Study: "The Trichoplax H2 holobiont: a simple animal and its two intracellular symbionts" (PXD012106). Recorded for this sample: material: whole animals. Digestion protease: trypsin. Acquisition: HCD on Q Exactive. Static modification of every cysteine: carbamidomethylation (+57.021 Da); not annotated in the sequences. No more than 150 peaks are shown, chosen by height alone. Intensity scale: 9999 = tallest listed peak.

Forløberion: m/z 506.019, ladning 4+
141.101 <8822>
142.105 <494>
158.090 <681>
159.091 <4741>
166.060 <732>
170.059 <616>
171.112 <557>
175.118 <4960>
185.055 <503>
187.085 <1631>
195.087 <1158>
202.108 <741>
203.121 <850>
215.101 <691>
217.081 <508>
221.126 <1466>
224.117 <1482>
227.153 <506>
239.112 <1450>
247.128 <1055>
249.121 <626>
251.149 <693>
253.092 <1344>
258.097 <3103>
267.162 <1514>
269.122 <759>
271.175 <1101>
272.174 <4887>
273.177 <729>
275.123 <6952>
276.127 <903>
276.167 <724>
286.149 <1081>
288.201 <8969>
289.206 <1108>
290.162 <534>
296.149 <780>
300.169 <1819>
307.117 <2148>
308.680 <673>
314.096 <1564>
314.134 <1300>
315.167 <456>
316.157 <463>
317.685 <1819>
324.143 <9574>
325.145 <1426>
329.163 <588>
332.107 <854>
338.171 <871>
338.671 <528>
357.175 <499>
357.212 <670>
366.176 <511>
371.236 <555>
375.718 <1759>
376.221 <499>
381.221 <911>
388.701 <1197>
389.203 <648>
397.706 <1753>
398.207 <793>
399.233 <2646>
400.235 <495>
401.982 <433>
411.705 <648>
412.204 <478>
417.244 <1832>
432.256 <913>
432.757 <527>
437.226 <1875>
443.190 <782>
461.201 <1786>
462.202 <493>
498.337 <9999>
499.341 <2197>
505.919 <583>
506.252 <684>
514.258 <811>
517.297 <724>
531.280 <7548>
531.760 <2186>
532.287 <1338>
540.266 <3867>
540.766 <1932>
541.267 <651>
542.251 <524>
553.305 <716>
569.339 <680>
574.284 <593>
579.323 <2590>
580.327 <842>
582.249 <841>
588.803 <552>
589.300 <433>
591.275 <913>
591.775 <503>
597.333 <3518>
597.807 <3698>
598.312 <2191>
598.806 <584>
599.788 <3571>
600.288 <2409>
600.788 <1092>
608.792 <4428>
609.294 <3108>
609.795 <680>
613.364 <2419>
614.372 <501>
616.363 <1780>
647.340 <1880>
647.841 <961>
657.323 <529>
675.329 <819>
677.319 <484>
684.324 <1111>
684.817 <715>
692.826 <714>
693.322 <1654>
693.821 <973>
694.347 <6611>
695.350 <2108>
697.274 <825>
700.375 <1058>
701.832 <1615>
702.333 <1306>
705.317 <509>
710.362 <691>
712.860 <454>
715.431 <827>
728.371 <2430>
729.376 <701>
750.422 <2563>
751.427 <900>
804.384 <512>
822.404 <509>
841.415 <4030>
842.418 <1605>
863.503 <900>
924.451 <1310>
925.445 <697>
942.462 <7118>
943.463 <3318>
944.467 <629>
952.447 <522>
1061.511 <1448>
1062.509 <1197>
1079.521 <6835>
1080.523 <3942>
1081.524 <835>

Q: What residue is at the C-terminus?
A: The residue is arginine (R).

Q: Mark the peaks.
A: y1 at 175.118, y2 at 288.201, y4 at 498.337, y5 at 613.364, y6 at 750.422, y6(2+) at 375.718, y7 at 863.503, y7(2+) at 432.256, y10(2+) at 597.807, y11(2+) at 647.340, y12(2+) at 712.860, b2 at 286.149, b3 at 399.233, b5 at 597.333, b6 at 728.371, b8 at 942.462, y1-17 at 158.090, y2-17 at 271.175, y10-18(2+) at 588.803, b2-17 at 269.122, b3-18 at 381.221, b5-18 at 579.323, b5-18(2+) at 290.162, b6-18 at 710.362, b8-18 at 924.451, a3 at 371.236, a5 at 569.339, a6 at 700.375, internal DSE-18 at 314.096, internal DSE at 332.107, internal LHD at 366.176, y2 iso1 at 289.206, y6(2+) iso1 at 376.221, b3 iso1 at 400.235, y7(2+) iso1 at 432.757, y4 iso1 at 499.341, b5-18 iso1 at 580.327, y10-18(2+) iso1 at 589.300, y10(2+) iso1 at 598.312, y5 iso1 at 614.372, y11(2+) iso1 at 647.841, b6 iso1 at 729.376, y6 iso1 at 751.427, b8 iso1 at 943.463, b8 iso2 at 944.467

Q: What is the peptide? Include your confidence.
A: ERLPTMVDSELHDPLLR 99%

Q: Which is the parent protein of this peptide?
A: Uncharacterized protein (TRIADDRAFT_23113, B3RSZ3, Trichoplax adhaerens), residues 224 to 240.